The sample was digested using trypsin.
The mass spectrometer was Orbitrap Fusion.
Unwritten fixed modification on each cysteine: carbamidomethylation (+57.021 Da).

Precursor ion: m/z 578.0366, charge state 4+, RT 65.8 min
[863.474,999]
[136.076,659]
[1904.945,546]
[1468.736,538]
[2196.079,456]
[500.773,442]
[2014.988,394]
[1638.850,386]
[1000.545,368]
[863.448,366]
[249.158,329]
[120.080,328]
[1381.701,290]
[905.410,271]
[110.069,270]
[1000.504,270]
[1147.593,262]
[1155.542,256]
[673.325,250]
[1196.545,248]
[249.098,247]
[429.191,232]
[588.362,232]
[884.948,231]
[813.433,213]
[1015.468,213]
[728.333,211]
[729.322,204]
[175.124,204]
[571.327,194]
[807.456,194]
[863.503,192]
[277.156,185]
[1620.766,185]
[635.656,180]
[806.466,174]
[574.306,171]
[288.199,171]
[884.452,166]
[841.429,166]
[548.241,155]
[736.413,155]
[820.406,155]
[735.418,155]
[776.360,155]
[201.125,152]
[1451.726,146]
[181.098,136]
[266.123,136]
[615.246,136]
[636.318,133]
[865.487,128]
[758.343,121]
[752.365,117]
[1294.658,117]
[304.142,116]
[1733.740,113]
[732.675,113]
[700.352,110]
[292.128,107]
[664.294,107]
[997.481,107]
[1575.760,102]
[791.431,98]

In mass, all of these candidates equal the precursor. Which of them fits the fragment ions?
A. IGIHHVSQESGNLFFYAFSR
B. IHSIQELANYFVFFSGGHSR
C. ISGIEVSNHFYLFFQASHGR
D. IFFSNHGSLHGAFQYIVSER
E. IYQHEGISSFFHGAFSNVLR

The answer is IYQHEGISSFFHGAFSNVLR, option E. Per candidate, the matched b and y ions number 1 for A, 1 for B, 2 for C, 1 for D and 21 for E.

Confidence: very high, 99%
Interpreted peaks: 288.199 = y2 | 735.418 = y6 | 806.466 = y7 | 863.474 = y8 | 1000.545 = y9 | 500.773 = y9^2 | 1147.593 = y10 | 574.306 = y10^2 | 1294.658 = y11 | 1381.701 = y12 | 1468.736 = y13 | 1638.850 = y15 | 884.452 = y16^2 | 1904.945 = y17 | 635.656 = y17^3 | 2196.079 = y19 | 277.156 = b2 | 728.333 = b6 | 841.429 = b7 | 1015.468 = b9 | 752.365 = b13^2 | 571.327 = y5-17 | 1451.726 = y13-17 | 2014.988 = y18-18 | 997.481 = b9-18 | 249.158 = a2 | 813.433 = a7 | 201.125 = internal IS | 292.128 = internal YQ | 429.191 = internal YQH | 110.069 = imm H | 120.080 = imm F | 136.076 = imm Y | 884.948 = y16^2+i